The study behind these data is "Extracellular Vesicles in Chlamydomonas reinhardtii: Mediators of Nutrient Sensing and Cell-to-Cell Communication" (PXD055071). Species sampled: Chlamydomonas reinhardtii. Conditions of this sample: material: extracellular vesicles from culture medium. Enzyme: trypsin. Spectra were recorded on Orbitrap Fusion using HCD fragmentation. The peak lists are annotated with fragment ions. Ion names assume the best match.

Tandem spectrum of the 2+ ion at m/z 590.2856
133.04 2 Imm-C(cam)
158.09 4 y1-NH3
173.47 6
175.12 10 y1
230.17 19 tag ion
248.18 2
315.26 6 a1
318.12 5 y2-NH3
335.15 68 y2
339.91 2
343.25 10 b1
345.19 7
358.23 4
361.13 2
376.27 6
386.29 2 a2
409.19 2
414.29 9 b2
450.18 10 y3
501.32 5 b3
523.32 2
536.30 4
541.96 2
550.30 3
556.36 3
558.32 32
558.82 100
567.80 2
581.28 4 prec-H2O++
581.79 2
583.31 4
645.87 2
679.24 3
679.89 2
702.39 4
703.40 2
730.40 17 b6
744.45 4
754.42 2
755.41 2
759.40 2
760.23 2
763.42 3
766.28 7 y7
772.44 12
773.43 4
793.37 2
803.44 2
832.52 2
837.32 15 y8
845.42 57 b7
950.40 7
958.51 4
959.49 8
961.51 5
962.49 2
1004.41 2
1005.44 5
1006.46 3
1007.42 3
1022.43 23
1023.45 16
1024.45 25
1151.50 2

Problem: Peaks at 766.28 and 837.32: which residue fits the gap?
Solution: The match is alanine (A): gap 71.04, residue mass 71.04.

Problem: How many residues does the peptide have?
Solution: Number of residues: 9.

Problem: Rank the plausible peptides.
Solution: [+229.1629]-LASGGDDC[+57.0215]R (prob. 99%)

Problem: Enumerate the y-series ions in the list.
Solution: y1, y2, y3, y7 and y8.

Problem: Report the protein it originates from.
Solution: NACHT domain-containing protein (CHLRE_17g723450v5, A0A2K3CQG1), residues 1108 to 1116.

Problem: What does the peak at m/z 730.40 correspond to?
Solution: m/z: 730.40 | Ion: b6 | Description: the first 6 residues (LASGGD), charge 1+